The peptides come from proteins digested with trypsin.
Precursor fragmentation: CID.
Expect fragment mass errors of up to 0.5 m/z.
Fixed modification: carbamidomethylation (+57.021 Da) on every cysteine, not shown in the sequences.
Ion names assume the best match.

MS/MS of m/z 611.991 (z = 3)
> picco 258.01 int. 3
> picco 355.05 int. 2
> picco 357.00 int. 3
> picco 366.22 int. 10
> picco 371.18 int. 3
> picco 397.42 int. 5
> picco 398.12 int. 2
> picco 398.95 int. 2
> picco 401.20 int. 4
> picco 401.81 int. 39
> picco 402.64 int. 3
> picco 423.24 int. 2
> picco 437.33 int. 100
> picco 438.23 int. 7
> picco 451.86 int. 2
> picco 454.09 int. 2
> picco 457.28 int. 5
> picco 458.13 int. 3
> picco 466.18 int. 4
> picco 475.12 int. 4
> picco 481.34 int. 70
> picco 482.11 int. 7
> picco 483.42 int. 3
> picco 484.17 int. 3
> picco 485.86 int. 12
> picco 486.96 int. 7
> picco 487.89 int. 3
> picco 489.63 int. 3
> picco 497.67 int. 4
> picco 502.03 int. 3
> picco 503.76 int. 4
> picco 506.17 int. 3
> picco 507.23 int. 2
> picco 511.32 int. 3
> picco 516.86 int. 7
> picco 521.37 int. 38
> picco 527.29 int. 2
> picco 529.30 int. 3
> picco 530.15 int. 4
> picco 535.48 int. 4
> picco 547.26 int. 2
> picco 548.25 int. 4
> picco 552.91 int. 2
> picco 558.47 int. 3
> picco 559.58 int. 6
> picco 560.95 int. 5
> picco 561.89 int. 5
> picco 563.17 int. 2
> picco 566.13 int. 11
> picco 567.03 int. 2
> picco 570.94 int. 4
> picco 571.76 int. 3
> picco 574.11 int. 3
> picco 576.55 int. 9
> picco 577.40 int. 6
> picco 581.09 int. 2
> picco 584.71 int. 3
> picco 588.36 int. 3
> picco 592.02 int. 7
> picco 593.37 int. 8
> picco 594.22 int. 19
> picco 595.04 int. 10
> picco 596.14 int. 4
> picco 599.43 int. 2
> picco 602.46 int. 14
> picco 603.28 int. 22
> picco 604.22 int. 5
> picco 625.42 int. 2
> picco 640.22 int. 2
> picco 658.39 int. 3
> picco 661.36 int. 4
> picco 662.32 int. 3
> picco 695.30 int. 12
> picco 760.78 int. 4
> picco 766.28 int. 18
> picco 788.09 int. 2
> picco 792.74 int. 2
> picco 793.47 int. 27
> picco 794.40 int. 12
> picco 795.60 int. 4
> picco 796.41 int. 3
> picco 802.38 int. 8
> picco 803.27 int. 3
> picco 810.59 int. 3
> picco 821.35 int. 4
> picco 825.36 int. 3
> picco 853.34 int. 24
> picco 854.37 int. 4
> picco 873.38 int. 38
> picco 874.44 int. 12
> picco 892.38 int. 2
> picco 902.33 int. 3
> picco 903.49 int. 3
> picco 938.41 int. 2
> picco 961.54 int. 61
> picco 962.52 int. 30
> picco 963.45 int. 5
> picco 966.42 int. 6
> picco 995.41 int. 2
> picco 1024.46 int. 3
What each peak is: y5 at 457.28 | y7 at 625.42 | y9 at 793.47 | y11 at 961.54 | y11^2+ at 481.34 | b8^2+ at 366.22 | b9 at 802.38 | b9^2+ at 401.81 | b10 at 873.38 | b10^2+ at 437.33 | b11^2+ at 485.86 | b12^2+ at 521.37 | y9 iso1 at 794.40 | b9 iso1 at 803.27 | b10 iso1 at 874.44 | y11 iso1 at 962.52
Call: DHAPAPAAAAPAPAPAAAAPK (90%)
PTMs: none
Calculated mass: 1832.9533 Da
Matched intensity: 53%
Bonds covered: 7 of 20
Precursor neutral mass: 1832.951 Da
Residues whose order the peaks leave open: D1-A8, P13-A14, P15-A16, A17-K21